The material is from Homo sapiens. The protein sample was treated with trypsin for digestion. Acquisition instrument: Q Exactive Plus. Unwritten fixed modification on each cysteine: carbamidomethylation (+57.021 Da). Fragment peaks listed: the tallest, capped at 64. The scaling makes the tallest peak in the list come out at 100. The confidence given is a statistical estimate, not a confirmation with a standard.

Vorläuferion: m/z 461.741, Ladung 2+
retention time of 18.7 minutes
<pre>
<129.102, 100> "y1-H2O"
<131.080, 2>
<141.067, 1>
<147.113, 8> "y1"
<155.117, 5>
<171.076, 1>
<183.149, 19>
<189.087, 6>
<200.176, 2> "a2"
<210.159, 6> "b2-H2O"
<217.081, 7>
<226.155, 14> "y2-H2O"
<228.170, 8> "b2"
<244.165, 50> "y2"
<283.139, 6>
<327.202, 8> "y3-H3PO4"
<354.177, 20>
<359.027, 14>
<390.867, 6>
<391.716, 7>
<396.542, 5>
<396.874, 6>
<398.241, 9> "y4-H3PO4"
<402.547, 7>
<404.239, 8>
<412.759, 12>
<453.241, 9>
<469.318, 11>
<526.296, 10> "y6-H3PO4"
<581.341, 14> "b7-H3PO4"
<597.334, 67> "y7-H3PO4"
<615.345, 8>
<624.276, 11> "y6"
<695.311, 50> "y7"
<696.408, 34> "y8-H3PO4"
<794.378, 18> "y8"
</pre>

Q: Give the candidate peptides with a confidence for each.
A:
1) KVAGAAT(+79.97)PK (99%)

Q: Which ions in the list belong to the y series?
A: y1, y2, y6, y7 and y8.